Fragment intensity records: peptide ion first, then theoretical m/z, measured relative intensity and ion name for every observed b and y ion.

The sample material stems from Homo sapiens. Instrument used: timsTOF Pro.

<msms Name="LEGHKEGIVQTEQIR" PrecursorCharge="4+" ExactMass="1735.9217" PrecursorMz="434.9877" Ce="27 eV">
<x>288.203 300.155 416.262 437.214 482.267 545.304 546.296 646.352 694.352 751.373 812.426 864.457</x>
<abundance>68 54 59 82 55 100 16 48 15 55 70 17</abundance>
<assignment>"y2" "b3" "y3" "b4" "b9²⁺" "y4" "b10²⁺" "y5" "b6" "b7" "y14²⁺" "b8"</assignment>
</msms>

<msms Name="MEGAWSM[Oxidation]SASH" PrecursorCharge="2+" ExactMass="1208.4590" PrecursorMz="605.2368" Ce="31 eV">
<x>243.109 261.090 314.146 318.112 389.149 401.178 548.213 575.228 635.245 821.325 892.362 949.383 1078.426</x>
<abundance>100 60 47 50 45 49 55 57 41 49 52 62 32</abundance>
<assignment>"y2" "b2" "y3" "b3" "b4" "y4" "y5" "b5" "y6" "y7" "y8" "y9" "y10"</assignment>
</msms>

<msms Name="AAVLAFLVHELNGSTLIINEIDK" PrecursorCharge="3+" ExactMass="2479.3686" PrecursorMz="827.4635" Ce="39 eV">
<x>242.150 375.224 426.271 504.266 618.309 731.393 762.414 779.920 844.477 848.449</x>
<abundance>65 60 45 60 53 36 100 72 50 60</abundance>
<assignment>"b3" "y3" "b5" "y4" "y5" "y6" "b15²⁺" "y14²⁺" "y7" "y15²⁺"</assignment>
</msms>

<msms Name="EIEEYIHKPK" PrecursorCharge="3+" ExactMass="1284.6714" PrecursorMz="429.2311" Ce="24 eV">
<x>244.166 311.705 372.261 393.237 457.758 509.319 522.280 622.404 785.467 914.509</x>
<abundance>55 70 98 100 70 76 69 86 32 27</abundance>
<assignment>"y2" "y5²⁺" "y3" "y6²⁺" "y7²⁺" "y4" "y8²⁺" "y5" "y6" "y7"</assignment>
</msms>

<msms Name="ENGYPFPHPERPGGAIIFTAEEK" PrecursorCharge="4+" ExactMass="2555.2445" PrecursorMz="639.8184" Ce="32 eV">
<x>476.235 724.351 807.928 837.435 876.457 924.984 998.518</x>
<abundance>66 100 41 83 81 63 88</abundance>
<assignment>"y4" "y6" "y15²⁺" "y7" "y16²⁺" "y17²⁺" "y18²⁺"</assignment>
</msms>

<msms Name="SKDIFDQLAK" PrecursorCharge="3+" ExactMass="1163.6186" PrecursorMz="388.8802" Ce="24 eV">
<x>331.161 444.245 459.293 574.320 591.314</x>
<abundance>81 67 100 57 61</abundance>
<assignment>"b3" "b4" "y4" "y5" "b5"</assignment>
</msms>